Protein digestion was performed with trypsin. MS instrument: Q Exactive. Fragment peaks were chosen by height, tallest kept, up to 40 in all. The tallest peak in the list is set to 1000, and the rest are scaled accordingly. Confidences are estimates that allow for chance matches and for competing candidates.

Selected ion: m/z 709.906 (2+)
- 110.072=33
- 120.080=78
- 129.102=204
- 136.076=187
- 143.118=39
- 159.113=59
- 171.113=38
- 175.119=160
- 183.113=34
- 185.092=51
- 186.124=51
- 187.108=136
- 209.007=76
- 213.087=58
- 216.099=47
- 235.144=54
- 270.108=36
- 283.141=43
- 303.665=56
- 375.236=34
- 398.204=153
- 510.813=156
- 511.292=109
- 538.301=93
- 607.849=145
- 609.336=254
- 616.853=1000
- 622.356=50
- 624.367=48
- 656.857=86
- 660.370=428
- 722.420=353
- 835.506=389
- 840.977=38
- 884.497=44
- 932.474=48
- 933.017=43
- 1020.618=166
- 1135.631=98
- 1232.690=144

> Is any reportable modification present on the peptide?
No, there is none to report.

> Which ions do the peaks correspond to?
175.12 is y1, 375.24 is y3, 538.30 is y4, 609.34 is y5, 722.42 is y6, 835.51 is y7, 1020.62 is y9, 510.81 is y9++, 1232.69 is y11, 616.85 is y11++, 660.37 is y12++, 187.11 is b2, 607.85 is y11-H2O++, 159.11 is a2, 185.09 is internal-SP, 186.12 is internal-GK, 213.09 is internal-PD, 270.11 is internal-PDG, 398.20 is internal-PDGK, 511.29 is internal-PDGKL, 624.37 is internal-PDGKLL, 136.08 is Imm-Y

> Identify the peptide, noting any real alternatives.
VSPDGKLLAYISR (confidence 0.99)

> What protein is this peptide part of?
Tol-Pal system protein TolB (tolB, A0A2S8IAW7, Burkholderia cepacia), residues 338 to 350 (shared; other genes: 1).

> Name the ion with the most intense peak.
m/z 616.853 represents y11++, namely the last 11 residues (PDGKLLAYISR), charge 2+.

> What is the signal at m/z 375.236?
m/z 375.236: y3, the last 3 residues (ISR), charge 1+.

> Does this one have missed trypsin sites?
1, after K6.